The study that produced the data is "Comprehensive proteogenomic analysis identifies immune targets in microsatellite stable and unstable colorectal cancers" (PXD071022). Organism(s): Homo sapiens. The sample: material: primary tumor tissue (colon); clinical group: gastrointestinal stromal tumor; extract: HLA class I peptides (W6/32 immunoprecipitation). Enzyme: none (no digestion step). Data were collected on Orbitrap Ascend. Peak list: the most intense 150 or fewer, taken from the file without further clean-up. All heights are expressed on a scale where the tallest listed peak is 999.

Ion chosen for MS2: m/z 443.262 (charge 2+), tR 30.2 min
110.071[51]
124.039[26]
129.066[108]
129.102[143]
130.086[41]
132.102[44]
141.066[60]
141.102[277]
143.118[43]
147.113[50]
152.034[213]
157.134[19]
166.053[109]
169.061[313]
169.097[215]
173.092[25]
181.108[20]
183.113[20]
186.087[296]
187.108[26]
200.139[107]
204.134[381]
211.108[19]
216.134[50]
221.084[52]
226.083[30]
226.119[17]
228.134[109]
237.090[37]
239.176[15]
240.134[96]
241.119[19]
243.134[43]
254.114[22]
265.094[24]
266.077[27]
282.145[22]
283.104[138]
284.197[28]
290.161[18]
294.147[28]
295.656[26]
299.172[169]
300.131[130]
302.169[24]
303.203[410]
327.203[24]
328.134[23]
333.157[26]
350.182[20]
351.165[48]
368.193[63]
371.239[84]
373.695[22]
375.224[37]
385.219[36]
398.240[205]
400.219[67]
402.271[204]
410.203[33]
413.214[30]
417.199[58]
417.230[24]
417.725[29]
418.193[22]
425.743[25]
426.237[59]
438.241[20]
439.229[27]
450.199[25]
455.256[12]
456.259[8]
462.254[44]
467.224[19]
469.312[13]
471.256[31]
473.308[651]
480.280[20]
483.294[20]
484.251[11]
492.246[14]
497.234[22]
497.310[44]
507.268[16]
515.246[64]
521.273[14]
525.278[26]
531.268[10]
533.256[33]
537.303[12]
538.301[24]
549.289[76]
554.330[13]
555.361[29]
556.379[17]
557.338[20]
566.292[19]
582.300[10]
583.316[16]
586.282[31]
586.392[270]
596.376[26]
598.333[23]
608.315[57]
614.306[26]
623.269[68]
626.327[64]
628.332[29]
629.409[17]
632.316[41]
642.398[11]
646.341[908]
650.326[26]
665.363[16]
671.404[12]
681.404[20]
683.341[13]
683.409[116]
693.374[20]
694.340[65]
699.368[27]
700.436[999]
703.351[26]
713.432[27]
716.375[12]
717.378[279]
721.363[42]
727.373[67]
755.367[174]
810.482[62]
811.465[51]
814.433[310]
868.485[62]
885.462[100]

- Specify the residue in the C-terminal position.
  K, lysine.

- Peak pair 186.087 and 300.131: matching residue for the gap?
  Peak-to-peak difference 114.044; matches asparagine (N), residue mass 114.043.

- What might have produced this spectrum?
  GQNIAVVGK
Conf.: 0.99

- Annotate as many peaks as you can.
  - 700.436: y7
- 473.308: y5
- 303.203: y3
- 204.134: y2
- 169.061: b2-NH3
- 186.087: b2
- 586.392: y6
- 398.240: int NIAV
- 402.271: y4
- 299.172: int NIA
- 129.102: y1-H2O
- 283.104: b3-NH3
- 300.131: b3
- 683.409: y7-NH3
- 228.134: int NI
- 200.139: int NI-CO
- 811.465: y8-NH3
- 147.113: y1
- 130.086: y1-NH3
- 385.219: a4
- 413.214: b4
- 284.197: int IAV
- 187.108: y2-NH3
- 327.203: int AVVG
- 566.292: b6-NH3
- 467.224: b5-NH3
- 665.363: b7-NH3
- 583.316: b6
- 484.251: b5
- 456.259: a5
Probable co-eluting peptide: APAPSSKDL/2 at m/z 443.24, with y1 132.102, b2 169.097, b3 240.134, y3 375.224, y4 462.254, y5 549.289, y6 646.341, y7 717.378, y8 814.433